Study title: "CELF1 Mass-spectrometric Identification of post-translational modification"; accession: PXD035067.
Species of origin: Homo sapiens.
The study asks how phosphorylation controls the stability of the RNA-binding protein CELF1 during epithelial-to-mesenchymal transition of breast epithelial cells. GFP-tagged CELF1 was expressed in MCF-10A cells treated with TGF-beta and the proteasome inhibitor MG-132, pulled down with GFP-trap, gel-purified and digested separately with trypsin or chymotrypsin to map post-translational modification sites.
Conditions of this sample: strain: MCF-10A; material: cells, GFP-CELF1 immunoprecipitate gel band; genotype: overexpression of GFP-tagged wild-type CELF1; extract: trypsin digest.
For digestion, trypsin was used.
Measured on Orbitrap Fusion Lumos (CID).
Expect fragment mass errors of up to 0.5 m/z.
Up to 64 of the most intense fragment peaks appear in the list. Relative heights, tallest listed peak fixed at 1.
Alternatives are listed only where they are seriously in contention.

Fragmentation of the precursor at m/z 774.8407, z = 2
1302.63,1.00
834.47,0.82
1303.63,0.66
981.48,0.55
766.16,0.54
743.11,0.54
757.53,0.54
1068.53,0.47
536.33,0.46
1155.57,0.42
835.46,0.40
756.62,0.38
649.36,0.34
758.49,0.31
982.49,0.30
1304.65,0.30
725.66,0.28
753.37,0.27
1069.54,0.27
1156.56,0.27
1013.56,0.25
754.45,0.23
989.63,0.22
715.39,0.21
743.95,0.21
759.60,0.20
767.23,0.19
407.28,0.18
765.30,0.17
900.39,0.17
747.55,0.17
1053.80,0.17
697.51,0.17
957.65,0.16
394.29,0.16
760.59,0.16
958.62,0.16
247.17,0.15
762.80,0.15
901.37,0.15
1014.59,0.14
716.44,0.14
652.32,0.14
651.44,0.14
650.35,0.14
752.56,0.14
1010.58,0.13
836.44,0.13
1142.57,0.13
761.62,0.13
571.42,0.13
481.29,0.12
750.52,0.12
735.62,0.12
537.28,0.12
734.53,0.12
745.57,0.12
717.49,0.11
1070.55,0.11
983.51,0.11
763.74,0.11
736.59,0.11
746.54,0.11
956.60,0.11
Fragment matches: 247.17 -> b2+, 394.29 -> b3+, 407.28 -> y3+, 481.29 -> b4+, 536.33 -> y4+, 537.28 -> y4+ isotope, 649.36 -> y5+, 650.35 -> y5+ isotope, 715.39 -> b6+, 725.66 -> y12++, 766.16 -> precursor-H2O++, 834.47 -> y7+, 835.46 -> y7+ isotope, 900.39 -> b8+, 981.48 -> y8+, 982.49 -> y8+ isotope, 1013.56 -> b9+, 1014.59 -> b9+ isotope, 1068.53 -> y9+, 1069.54 -> y9+ isotope, 1142.57 -> b10+, 1155.57 -> y10+, 1156.56 -> y10+ isotope, 1302.63 -> y11+, 1303.63 -> y11+ isotope
Peptide: VM(+15.99)FSSFGQIEECR, 0.99
PTMs: oxidation on M2; Calculated mass: 1547.6749 Da; Mass error: -5.2 ppm; Source protein: CUGBP Elav-like family member 1 (CELF1, Q92879); Position in protein: 126-138; Neutral mass: 1547.667 Da